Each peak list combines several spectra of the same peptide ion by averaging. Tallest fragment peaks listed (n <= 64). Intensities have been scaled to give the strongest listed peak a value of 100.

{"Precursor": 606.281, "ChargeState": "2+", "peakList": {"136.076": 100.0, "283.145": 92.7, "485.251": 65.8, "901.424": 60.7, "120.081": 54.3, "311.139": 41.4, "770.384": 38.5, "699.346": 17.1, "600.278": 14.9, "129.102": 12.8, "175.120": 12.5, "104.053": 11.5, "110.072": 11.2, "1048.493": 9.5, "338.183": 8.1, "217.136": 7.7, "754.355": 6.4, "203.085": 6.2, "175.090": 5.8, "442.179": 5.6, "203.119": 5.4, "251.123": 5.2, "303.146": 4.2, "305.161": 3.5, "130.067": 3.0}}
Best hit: YFMAVDYRF
Probability correct: 99%
Theoretical neutral mass: 1210.5481 Da
Share of listed intensity explained: 87%
Bond coverage: 6 of 8
Residues the ladder does not order: Y7-F9
What each peak is:
| m/z | ion |
|---|---|
| 104.053 | imm(M) |
| 120.081 | imm(F) |
| 136.076 | imm(Y) |
| 175.090 | internal MA-CO |
| 203.085 | internal MA |
| 283.145 | a2 |
| 305.161 | y2-NH3 |
| 311.139 | b2 |
| 442.179 | b3 |
| 485.251 | y3 |
| 600.278 | y4 |
| 699.346 | y5 |
| 770.384 | y6 |
| 901.424 | y7 |
| 1048.493 | y8 |

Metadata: This one is from Escherichia coli. Dissociation method: HCD.